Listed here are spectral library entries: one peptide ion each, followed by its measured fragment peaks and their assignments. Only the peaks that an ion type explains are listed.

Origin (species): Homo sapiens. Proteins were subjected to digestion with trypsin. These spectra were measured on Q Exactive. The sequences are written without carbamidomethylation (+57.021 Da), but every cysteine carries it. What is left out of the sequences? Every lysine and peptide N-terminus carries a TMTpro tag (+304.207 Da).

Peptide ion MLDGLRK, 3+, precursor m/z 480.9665
305.213 = 25.00 intact tag
389.266 = 39.72 y4++
436.255 = 16.59 b1
451.318 = 28.22 y1
549.338 = 6.43 b2
590.393 = 15.73 y2-NH3
664.364 = 100.00 b3
721.385 = 12.77 b4
Posterior probability: 0.95

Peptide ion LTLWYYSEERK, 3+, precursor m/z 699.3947
305.214 = 56.69 intact tag
390.304 = 33.52 a1
418.298 = 100.00 b1
451.320 = 71.08 y1
519.346 = 38.08 b2
590.395 = 10.75 y2-NH3
607.418 = 11.44 y2
632.429 = 52.22 b3
818.508 = 75.36 b4
952.537 = 28.05 y5
981.574 = 58.18 b5
1115.600 = 34.01 y6
1278.660 = 58.50 y7
1464.746 = 90.92 y8
Posterior probability: 0.99

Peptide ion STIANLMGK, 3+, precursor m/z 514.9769
451.314 = 15.94 y1
508.340 = 100.00 y2
606.375 = 36.69 b3
639.380 = 57.28 y3
677.413 = 22.97 b4
791.455 = 55.42 b5
Posterior probability: 0.99

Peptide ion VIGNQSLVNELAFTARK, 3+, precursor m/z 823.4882
376.287 = 15.94 a1
404.282 = 100.00 b1
451.320 = 21.66 y1
517.368 = 33.52 b2
574.386 = 12.94 b3
779.504 = 20.83 y4
903.520 = 16.83 b6
926.575 = 23.88 y5
1110.692 = 27.61 y7
Posterior probability: 0.99